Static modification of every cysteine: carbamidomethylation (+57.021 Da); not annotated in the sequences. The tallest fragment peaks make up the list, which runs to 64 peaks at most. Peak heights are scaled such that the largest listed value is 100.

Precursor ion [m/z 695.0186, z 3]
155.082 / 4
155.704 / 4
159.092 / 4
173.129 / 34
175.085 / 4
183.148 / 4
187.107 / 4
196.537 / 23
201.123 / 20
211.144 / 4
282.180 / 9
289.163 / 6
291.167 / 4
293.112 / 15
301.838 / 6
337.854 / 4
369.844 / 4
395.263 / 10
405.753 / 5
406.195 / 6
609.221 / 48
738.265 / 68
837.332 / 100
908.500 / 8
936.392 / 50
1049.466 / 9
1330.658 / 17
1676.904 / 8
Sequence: SLYELFPLALVVECCGGR, 90%
Molecular formula: C93H147N23O27S2; Monoisotopic mass: 2082.0278 Da; Bond coverage: 7 of 17; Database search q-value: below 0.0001; Taxon: Sordaria macrospora; Observed mass: 2082.034 Da; Order taken from the database: S1-L2, Y3-F6, P7-L10, G16-R18
Peak annotations: 173.13 [a2] | 183.15 [internal PL-CO] | 201.12 [b2] | 211.14 [internal PL] | 282.18 [internal PLA] | 289.16 [y3] | 293.11 [internal YE] | 395.26 [internal PLAL] | 406.20 [internal LYE] | 609.22 [y5] | 738.27 [y6] | 837.33 [y7] | 936.39 [y8] | 1330.66 [y12]

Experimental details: Sample: Sordaria macrospora. Sample conditions: strain: R19027 (wild type); genotype: wild type; genome: PRJNA391581; material: mycelium; time: 7 days; medium: BMM liquid medium; method: trypsin digestion, pH 8. Protease used: trypsin.